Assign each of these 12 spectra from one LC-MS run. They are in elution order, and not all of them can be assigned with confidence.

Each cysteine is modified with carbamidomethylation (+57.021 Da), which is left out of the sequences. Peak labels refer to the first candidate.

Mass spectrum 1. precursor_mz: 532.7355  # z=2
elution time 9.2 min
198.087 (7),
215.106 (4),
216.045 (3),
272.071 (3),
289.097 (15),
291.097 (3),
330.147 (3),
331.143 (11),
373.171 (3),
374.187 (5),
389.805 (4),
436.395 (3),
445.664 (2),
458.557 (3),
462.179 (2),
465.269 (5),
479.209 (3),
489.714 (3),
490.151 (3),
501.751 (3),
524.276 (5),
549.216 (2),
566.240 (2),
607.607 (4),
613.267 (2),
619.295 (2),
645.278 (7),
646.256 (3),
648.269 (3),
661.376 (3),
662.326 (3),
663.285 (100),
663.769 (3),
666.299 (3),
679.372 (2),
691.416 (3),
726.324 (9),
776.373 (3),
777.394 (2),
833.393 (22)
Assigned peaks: 289.10 -> b3, 331.14 -> int(CGL), 462.18 -> y4-NH3, 479.21 -> y4, 549.22 -> y5-NH3, 566.24 -> y5, 645.28 -> y6-H2O, 646.26 -> y6-NH3, 663.29 -> y6, 776.37 -> y7, 833.39 -> y8
Candidate: ACGLPSGSCR
Conf.: 99%
Runners-up: none close
Mass error: +2.4 ppm | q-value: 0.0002 | Organism: Ovis aries | Order not shown by the fragments: A1-C2, G7-R10

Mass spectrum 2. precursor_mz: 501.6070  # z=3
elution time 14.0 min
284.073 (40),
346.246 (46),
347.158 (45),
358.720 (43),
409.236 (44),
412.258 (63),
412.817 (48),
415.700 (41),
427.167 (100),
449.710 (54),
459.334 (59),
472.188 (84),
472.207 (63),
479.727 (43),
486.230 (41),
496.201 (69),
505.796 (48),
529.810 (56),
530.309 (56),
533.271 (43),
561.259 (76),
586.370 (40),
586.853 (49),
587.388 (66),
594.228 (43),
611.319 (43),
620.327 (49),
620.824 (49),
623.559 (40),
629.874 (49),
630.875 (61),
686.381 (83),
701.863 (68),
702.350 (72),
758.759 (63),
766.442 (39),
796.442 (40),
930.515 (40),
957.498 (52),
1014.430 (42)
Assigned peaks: 346.25 -> y3, 358.72 -> y6++, 449.71 -> b8-H2O++, 459.33 -> y4, 529.81 -> y9++, 530.31 -> y9++ M+1, 587.39 -> y5, 629.87 -> y11++, 930.52 -> y8
Candidate: DESLKVDEQLAKK
Conf.: 99%
Runners-up: none close
Mass error: +0.3 ppm | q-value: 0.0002 | Organism: Ovis aries | Order not shown by the fragments: D1-E2, S3-L4, V6-D7, A11-K13

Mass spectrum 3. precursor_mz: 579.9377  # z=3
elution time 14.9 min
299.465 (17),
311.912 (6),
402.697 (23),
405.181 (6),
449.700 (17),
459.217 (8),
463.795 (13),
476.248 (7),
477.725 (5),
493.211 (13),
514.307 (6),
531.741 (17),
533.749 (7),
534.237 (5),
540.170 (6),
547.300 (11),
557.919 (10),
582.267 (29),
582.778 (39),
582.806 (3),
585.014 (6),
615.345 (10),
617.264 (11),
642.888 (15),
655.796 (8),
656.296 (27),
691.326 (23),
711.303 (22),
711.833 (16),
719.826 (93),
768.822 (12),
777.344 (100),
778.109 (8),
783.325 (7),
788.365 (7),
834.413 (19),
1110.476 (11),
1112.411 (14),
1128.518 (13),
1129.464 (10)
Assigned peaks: 402.70 -> y6++, 531.74 -> y8++, 534.24 -> y4, 582.27 -> y9++, 655.80 -> y10++, 691.33 -> y11++, 711.30 -> y12-NH3++, 719.83 -> y12++, 768.82 -> y13-NH3++, 777.34 -> y13++
Candidate: ALDGAFTEENRAQCR
Conf.: 99%
Runners-up: none close
Mass error: +0.7 ppm | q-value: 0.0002 | Order not shown by the fragments: A1-L2, N10-R11, A12-R15

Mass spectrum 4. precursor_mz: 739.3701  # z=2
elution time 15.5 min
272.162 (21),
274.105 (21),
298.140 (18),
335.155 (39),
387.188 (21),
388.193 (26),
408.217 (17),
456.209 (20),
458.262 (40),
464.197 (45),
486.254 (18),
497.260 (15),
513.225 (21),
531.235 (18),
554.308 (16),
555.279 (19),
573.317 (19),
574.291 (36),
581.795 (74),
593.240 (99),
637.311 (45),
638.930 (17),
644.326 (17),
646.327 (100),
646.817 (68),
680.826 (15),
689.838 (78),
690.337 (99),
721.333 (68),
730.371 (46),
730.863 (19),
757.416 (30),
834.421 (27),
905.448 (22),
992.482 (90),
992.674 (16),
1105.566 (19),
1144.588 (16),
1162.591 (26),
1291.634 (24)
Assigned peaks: 272.16 -> int(LSA), 274.11 -> int(SEG), 298.14 -> b3-H2O, 335.16 -> y2, 387.19 -> int(KEE), 458.26 -> a5, 464.20 -> y3, 486.25 -> b5, 555.28 -> b6-H2O, 581.80 -> y10++, 593.24 -> y4, 637.31 -> y11-H2O++, 644.33 -> b7, 646.33 -> y11++, 680.83 -> y12-H2O++, 689.84 -> y12++, 690.34 -> y12++ M+1, 721.33 -> y5, 730.37 -> prec-H2O++, 730.86 -> prec-NH3++, 757.42 -> b8, 834.42 -> y6, 905.45 -> y7, 992.48 -> y8, 1105.57 -> y9, 1144.59 -> y10-H2O, 1162.59 -> y10, 1291.63 -> y11
Candidate: VSEGLSALKEECR
Conf.: 99%
Runners-up: none close
Mass error: +0.9 ppm | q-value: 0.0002 | Order not shown by the fragments: C12-R13

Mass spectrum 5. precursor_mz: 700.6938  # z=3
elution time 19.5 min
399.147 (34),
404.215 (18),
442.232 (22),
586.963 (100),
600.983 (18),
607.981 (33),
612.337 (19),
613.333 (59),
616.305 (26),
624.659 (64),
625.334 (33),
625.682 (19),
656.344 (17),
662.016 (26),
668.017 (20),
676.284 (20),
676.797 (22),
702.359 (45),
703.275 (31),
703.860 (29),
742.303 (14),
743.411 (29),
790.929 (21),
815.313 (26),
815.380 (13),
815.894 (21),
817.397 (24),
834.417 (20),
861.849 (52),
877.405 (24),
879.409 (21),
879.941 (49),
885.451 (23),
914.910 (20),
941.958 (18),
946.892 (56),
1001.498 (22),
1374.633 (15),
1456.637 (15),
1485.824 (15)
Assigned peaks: 404.22 -> y4, 586.96 -> y17+++, 612.34 -> b12++, 616.31 -> y6, 624.66 -> y18+++, 815.89 -> y16++, 877.41 -> y8, 879.94 -> y17++, 941.96 -> b18++
Candidate: VELKGTVRPAGDFNPDADAK
Conf.: 90%
Runners-up: none close
Mass error: -2.5 ppm | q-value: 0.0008 | Order not shown by the fragments: V1-E2, G5-D12, F13-N14, P15-D16, A17-D18, A19-K20

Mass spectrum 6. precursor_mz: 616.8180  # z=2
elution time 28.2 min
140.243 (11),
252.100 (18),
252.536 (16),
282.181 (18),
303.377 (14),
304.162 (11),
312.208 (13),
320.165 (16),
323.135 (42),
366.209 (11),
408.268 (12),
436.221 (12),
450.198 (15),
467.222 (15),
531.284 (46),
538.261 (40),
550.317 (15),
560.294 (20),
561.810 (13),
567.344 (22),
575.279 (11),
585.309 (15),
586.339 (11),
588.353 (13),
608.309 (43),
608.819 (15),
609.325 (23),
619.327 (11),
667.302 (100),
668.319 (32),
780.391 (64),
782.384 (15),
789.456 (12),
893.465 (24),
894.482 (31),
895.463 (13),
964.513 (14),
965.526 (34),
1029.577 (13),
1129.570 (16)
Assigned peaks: 252.10 -> b3-NH3, 282.18 -> int(PAL), 304.16 -> y2, 323.14 -> b4-NH3, 436.22 -> b5-NH3, 450.20 -> y3-NH3, 467.22 -> y3, 531.28 -> y9++, 538.26 -> y4, 608.31 -> prec-NH3++, 667.30 -> y5, 780.39 -> y6, 893.47 -> y7, 964.51 -> y8
Candidate: NGPALLEAYER
Conf.: 99%
Runners-up: none close
Mass error: +1.4 ppm | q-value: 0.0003 | Order not shown by the fragments: N1-G2, E10-R11

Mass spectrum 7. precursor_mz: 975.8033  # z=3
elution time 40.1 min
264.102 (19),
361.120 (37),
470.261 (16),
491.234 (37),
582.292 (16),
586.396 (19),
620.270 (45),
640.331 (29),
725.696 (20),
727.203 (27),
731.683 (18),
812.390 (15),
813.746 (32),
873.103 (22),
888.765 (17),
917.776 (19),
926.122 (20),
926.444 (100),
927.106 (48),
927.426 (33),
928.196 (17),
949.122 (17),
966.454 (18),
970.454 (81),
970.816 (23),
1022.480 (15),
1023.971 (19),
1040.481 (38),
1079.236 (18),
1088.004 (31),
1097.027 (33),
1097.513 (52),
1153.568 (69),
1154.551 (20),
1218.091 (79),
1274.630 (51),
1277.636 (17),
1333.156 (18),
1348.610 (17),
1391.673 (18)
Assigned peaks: 264.10 -> y2, 361.12 -> y3-NH3, 470.26 -> int(LELN), 491.23 -> y4, 620.27 -> y5, 1040.48 -> b18++, 1097.03 -> b19++, 1153.57 -> b20++, 1218.09 -> b21++, 1274.63 -> b22++
Candidate: VAHAKEENLSMHQM[+15.9949]LDQTLLELNNM
Conf.: 50%
Runners-up: VAHAKEENLSM[+15.9949]HQMLDQTLLELNNM (confidence 40%)
Positional isomers that this scan does not fully resolve.
Organism: Ovis aries

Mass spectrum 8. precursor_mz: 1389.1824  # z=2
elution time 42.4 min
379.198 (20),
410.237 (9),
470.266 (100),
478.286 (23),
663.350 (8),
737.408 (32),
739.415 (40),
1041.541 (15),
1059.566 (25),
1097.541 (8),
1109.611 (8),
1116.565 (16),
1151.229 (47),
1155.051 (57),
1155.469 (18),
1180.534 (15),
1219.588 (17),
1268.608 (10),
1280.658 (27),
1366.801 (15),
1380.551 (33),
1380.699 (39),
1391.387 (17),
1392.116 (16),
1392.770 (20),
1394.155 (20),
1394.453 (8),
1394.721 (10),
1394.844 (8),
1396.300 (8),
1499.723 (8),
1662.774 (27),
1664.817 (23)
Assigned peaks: 470.27 -> b4, 478.29 -> y4, 663.35 -> y6, 737.41 -> b7, 1041.54 -> y10-H2O, 1059.57 -> y10, 1097.54 -> b11, 1116.57 -> y11, 1268.61 -> y24++, 1662.77 -> y15-H2O
Candidate: LQVEPAVDTSGIQCYGPGIEGQGVFR
Conf.: 90%
Runners-up: none close
Mass error: +0.4 ppm | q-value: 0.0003 | Order not shown by the fragments: L1-Q2, V3-E4, P5-V7, D8-G11, I12-Y15, P17-E20, G21-Q22, G23-R26

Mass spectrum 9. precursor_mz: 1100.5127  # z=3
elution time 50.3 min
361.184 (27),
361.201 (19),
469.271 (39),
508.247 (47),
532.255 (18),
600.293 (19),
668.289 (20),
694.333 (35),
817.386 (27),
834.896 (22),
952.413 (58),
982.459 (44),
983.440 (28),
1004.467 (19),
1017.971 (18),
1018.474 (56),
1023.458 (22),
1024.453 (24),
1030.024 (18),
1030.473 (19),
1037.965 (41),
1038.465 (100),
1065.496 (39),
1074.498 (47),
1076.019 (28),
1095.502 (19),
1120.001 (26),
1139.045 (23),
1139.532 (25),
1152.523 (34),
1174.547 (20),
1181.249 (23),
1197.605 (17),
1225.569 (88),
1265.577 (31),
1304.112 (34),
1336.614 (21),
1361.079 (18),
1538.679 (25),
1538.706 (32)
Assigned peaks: 361.18 -> y3, 508.25 -> y4, 694.33 -> y5, 817.39 -> y14++, 952.41 -> y7, 982.46 -> b18++, 1017.97 -> b19++, 1023.46 -> y8, 1024.45 -> y8 M+1, 1037.97 -> y19++, 1038.47 -> y19++ M+1, 1065.50 -> b20-H2O++, 1074.50 -> b20++, 1139.05 -> b21++, 1174.55 -> b22++, 1225.57 -> b10, 1265.58 -> y10, 1336.61 -> y11, 1538.71 -> b13
Candidate: KSDLFQDDLYPDTAGPEAALEAEEWFEGR
Conf.: 90%
Runners-up: none close
Mass error: +6.7 ppm | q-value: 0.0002 | Order not shown by the fragments: K1-Y10, P11-T13, A14-G15, P16-A18, E27-R29

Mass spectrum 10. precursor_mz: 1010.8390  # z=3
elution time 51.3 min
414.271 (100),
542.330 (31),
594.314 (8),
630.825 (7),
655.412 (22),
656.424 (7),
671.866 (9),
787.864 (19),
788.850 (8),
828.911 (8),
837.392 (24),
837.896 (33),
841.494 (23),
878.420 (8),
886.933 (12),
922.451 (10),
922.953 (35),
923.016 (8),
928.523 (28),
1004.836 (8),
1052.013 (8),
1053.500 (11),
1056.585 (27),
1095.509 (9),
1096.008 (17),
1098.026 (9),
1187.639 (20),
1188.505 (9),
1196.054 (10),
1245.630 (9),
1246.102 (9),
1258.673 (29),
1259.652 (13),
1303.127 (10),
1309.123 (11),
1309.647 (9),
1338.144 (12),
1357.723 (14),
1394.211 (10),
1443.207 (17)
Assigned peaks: 414.27 -> y4, 542.33 -> y5, 594.31 -> y10++, 655.41 -> y6, 787.86 -> b13++, 837.39 -> b14++, 837.90 -> b14++ M+1, 841.49 -> y7, 878.42 -> b15-NH3++, 886.93 -> b15++, 922.45 -> b16++, 928.52 -> y8, 1004.84 -> prec-H2O+++, 1052.01 -> b18++, 1056.59 -> y9, 1095.51 -> b19++, 1096.01 -> b19++ M+1, 1187.64 -> y10, 1258.67 -> y11, 1309.12 -> b22++, 1357.72 -> y12
Candidate: MLLADQDQSWKEEVVAMQSWLQGPLK
Conf.: 90%
Runners-up: none close
Mass error: -1.3 ppm | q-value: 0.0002 | Order not shown by the fragments: M1-E13, G23-K26

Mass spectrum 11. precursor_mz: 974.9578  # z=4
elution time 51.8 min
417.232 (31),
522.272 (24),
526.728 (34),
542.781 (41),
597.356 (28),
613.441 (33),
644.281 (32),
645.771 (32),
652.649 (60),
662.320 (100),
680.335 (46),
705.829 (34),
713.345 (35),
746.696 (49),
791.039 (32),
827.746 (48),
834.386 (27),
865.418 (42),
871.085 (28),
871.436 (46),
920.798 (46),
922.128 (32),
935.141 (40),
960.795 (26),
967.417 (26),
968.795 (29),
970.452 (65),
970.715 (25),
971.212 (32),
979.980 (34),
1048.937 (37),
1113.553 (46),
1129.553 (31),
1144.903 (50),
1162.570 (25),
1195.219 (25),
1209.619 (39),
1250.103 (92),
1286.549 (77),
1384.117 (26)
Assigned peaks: 526.73 -> y10++, 662.32 -> y6, 705.83 -> b15++, 834.39 -> y8, 871.09 -> b26+++, 970.45 -> prec-H2O++++, 970.72 -> prec-NH3++++, 1286.55 -> y12
Candidate: AHATGGGPAGRYDQATDTILTVTENIFSSMGDAGEMVR
Conf.: 60%
Runners-up: something else (confidence 40%)

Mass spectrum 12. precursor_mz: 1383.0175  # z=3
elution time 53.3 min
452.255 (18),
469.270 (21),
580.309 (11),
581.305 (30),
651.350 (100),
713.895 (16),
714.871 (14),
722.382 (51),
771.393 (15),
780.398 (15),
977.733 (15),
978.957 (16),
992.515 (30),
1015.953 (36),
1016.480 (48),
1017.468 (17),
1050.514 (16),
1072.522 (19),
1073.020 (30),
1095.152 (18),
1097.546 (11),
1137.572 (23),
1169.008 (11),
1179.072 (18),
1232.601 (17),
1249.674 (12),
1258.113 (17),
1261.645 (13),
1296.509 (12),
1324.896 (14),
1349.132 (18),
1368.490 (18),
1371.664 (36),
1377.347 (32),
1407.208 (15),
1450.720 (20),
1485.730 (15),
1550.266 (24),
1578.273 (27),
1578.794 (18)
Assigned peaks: 452.26 -> b4, 580.31 -> b5, 651.35 -> b6, 722.38 -> b7, 771.39 -> y13++, 978.96 -> y17-NH3++, 992.52 -> b10, 1072.52 -> y19++, 1073.02 -> y19++ M+1, 1377.35 -> prec-NH3+++, 1485.73 -> y27++, 1578.27 -> y29++
Candidate: [-17.0265]-QNLLQAAGNVGQASGELLQQIGESDTDPHFQDVLMQLAK
Conf.: 60%
Runners-up: something else (confidence 40%)

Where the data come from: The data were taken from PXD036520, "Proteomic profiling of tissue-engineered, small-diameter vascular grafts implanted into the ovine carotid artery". organism=Ovis aries. Proteins were subjected to digestion with trypsin. The instrument in this experiment was timsTOF Pro.